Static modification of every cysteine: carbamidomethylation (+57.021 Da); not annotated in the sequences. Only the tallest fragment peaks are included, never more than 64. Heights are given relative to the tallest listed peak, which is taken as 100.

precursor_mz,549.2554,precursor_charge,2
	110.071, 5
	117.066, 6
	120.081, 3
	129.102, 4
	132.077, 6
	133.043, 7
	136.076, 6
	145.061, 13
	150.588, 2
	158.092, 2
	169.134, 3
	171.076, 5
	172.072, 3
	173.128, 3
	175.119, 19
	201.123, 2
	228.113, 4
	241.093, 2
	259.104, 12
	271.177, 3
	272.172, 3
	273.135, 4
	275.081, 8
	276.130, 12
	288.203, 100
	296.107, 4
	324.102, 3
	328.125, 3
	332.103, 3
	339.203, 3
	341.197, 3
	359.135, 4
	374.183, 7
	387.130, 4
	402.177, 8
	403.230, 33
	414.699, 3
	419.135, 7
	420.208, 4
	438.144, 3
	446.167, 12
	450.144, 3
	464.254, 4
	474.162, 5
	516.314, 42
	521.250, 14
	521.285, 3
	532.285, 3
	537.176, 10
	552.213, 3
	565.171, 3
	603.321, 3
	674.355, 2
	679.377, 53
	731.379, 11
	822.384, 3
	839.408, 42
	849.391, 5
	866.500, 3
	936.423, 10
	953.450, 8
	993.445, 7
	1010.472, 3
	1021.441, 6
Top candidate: SGNCYLDIR 99%
Modifications: only the fixed ones
Share of listed intensity explained: 70%
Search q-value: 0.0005
Neutral mass: 1096.496 Da
Order not fixed by the main ion series: none
Fragment matches:
| m/z | ion |
|---|---|
| 175.119 | y1 |
| 288.203 | y2 |
| 403.230 | y3 |
| 516.314 | y4 |
| 679.377 | y5 |
| 839.408 | y6 |
| 420.208 | y6++ |
| 953.450 | y7 |
| 1010.472 | y8 |
| 145.061 | b2 |
| 259.104 | b3 |
| 419.135 | b4 |
| 158.092 | y1-NH3 |
| 271.177 | y2-NH3 |
| 822.384 | y6-NH3 |
| 936.423 | y7-NH3 |
| 993.445 | y8-NH3 |
| 241.093 | b3-H2O |
| 565.171 | b5-NH3 |
| 117.066 | a2 |
| 172.072 | int(GN) |
| 275.081 | int(NC) |
| 296.107 | int(CY-CO) |
| 324.102 | int(CY) |
| 332.103 | int(GNC) |
| 438.144 | int(NCY) |
| 552.213 | int(CYLD) |
| 133.043 | immonium C(cam) |
| 136.076 | immonium Y |

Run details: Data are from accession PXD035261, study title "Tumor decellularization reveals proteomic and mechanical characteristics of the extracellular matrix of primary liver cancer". In terms of species, the sample is from Homo sapiens. Protein digestion was performed with trypsin. Recorded with HCD fragmentation (instrument: Orbitrap Fusion Lumos).